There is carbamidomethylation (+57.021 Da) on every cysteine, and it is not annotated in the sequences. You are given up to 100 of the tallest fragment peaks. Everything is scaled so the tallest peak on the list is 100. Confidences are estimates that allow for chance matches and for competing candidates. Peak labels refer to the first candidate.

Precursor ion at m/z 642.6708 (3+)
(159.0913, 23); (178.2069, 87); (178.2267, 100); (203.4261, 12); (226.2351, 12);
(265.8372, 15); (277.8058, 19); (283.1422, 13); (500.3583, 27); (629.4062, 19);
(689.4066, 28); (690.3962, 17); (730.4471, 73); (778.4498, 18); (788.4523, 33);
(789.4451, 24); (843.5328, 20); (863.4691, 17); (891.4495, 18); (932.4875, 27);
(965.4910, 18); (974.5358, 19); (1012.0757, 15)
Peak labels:
y6: 730.4471
y4: 500.3583
y7: 843.5328
y5: 629.4062
Best hit: EGTK[+114.0429]FYNELTEILVR
Posterior probability: 90%
PTMs: a diglycine remnant of ubiquitin on K4
Formula: C86H136N22O28
Calculated mass: 1924.9894 Da
Intensity explained: 21%
Protein match: Programmed cell death 6-interacting protein (PDCD6IP, Q8WUM4)
Protein positions: 672-686
Organism: Homo sapiens
Precursor neutral mass: 1924.991 Da
Residues whose order the peaks leave open: E1-E8, I12-R15

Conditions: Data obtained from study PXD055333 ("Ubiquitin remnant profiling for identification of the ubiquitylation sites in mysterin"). The sample was taken from Homo sapiens. The sample: strain: HEK293T; material: cells; extract: K-ε-GG ubiquitin remnant peptide enrichment. Protease used: trypsin. Setup: Orbitrap Fusion Lumos, HCD.